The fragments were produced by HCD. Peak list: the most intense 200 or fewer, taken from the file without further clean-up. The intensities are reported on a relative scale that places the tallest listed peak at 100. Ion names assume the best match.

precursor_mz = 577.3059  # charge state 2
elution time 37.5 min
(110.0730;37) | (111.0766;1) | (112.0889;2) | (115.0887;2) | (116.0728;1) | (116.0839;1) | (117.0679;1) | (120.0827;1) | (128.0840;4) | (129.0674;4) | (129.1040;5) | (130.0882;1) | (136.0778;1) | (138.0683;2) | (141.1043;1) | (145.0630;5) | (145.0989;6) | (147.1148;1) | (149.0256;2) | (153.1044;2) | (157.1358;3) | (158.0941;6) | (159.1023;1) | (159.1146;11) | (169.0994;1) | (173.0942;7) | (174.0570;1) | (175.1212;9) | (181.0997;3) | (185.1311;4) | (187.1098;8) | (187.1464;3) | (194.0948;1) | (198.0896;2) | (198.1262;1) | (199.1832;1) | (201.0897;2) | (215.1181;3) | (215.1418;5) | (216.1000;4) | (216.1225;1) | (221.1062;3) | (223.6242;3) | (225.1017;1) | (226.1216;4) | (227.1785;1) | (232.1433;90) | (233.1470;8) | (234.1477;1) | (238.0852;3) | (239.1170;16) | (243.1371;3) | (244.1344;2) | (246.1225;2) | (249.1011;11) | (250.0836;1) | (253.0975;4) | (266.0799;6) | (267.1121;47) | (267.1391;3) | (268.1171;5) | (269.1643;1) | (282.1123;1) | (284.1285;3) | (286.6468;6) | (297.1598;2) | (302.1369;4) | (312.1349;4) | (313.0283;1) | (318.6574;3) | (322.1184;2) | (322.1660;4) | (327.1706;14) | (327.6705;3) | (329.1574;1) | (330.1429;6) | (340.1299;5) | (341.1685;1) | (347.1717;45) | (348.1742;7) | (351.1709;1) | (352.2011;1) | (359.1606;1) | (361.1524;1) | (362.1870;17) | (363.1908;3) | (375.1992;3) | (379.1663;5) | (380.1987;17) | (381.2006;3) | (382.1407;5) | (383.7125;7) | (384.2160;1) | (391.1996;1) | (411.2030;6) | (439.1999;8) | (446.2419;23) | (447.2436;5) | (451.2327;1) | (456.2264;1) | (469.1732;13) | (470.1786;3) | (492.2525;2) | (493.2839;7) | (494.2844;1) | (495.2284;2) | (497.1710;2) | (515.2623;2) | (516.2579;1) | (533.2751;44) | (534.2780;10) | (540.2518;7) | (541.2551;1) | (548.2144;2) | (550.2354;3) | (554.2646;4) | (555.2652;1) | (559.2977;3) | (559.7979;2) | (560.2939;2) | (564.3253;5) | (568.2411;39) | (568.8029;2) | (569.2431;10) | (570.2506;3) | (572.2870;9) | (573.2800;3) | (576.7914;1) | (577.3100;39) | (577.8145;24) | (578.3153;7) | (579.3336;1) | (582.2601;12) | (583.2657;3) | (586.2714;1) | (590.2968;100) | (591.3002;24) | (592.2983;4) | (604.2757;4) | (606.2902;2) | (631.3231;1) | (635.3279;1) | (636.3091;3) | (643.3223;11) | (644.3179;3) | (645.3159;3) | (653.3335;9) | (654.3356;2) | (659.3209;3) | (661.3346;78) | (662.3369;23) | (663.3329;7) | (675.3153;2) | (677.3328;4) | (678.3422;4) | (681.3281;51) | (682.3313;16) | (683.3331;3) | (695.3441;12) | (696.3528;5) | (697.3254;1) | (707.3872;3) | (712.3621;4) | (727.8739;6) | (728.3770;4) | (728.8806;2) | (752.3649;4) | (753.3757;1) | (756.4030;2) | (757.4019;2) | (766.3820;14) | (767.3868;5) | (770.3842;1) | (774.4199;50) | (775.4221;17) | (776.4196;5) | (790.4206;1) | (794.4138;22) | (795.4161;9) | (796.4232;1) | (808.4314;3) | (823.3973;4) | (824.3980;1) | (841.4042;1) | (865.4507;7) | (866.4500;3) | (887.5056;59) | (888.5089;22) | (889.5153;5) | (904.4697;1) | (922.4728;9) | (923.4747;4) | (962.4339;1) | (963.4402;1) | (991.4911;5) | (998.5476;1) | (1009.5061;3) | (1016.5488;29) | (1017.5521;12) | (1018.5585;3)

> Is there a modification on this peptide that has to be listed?
No reportable modification.

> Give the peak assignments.
y1 +R (175.1212) | y2 +G (232.1433) | y3 +D (347.1717) | y4 +V (446.2419) | y5 +S (533.2751) | y5^2+ (267.1391) | y6 +G (590.2968) | y7 +A (661.3346) | y8 +L (774.4199) | y9 +I (887.5056) | y10 +E (1016.5488) | b2 +HE (267.1121) | b3 +I (380.1987) | b4 +L (493.2839) | b5 +A (564.3253) | b9 (922.4728) | y1-NH3 (158.0941) | y2-NH3 (215.1181) | y3-H2O (329.1574) | y3-NH3 (330.1429) | y5-H2O (515.2623) | y6-H2O (572.2870) | y6-H2O^2+ (286.6468) | y7-H2O (643.3223) | y7-H2O^2+ (322.1660) | y8-H2O (756.4030) | y10-H2O (998.5476) | b2-H2O (249.1011) | b3-H2O (362.1870) | b9-H2O (904.4697) | a2 (239.1170) | a3 (352.2011) | precursor^2+ (577.3100) | int. GS-CO (117.0679) | int. AG (129.0674) | int. GS (145.0630) | int. LA-CO (157.1358) | int. SV-CO (159.1146) | int. SV-H2O (169.0994) | int. LA (185.1311) | int. SV (187.1098) | int. AGS-H2O (198.0896) | int. IL-CO (199.1832) | int. EI-CO (215.1418) | int. AGS (216.1000) | int. GSV-H2O (226.1216) | int. IL (227.1785) | int. EI (243.1371) | int. GSV (244.1344) | int. SVD-H2O (284.1285) | int. SVD (302.1369) | int. GSVD (359.1606) | imm. H (110.0730) | imm. R-NH3 (112.0889) | imm. H 13C (111.0766) | y2 13C (233.1470) | y2 13C2 (234.1477) | b2 13C (268.1171) | y3 13C (348.1742) | b3-H2O 13C (363.1908) | b3 13C (381.2006) | y4 13C (447.2436) | b4 13C (494.2844) | y5 13C (534.2780) | precursor^2+ 13C (577.8145) | precursor^2+ 13C2 (578.3153) | y6 13C (591.3002) | y6 13C2 (592.2983) | y7 13C (662.3369) | y8 13C (775.4221) | y8 13C2 (776.4196) | y9 13C (888.5089) | y9 13C2 (889.5153) | b9 13C (923.4747) | y10 13C (1017.5521) | y10 13C2 (1018.5585)

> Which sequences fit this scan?
HEILAGSVDGR
Certainty: 99%